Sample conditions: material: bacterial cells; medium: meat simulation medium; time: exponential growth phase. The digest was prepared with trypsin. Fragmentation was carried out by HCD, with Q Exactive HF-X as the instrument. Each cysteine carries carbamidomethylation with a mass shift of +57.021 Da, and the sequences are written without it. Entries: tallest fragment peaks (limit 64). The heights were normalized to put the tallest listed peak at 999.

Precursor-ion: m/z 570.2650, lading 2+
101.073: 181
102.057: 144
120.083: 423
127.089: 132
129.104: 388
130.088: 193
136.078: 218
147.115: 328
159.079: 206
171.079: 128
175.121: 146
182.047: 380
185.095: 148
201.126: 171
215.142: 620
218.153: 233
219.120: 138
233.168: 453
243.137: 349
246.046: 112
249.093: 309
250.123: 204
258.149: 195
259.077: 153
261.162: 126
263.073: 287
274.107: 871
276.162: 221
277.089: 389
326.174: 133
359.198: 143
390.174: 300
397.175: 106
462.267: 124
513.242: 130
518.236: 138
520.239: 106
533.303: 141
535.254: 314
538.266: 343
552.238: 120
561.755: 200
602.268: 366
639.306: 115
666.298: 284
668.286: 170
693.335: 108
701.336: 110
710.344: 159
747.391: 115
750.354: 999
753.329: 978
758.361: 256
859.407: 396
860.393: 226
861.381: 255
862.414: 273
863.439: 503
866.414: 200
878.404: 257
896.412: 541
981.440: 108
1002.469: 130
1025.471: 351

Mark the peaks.
147.115 -> y1 +K | 276.162 -> y2 +E | 462.267 -> y4 +SV | 533.303 -> y5 +A | 693.335 -> y6 +C | 750.354 -> y7 +G | 863.439 -> y8 +I | 277.089 -> b2 +M[+15.9949]E | 390.174 -> b3 +I | 129.104 -> y1-H2O | 130.088 -> y1-NH3 | 258.149 -> y2-H2O | 259.077 -> b2-H2O | 326.174 -> b3-CH4SO | 249.093 -> a2 | 538.266 -> precursor-CH4SO++ | 561.755 -> precursor-NH3++ | 102.057 -> E immonium

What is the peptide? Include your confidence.
M[+15.9949]EIGCASVEK
Est. probability: 0.99

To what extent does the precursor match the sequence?
A theoretical m/z of 570.2572 puts the error at +13.7 ppm.

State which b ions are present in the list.
b2 and b3.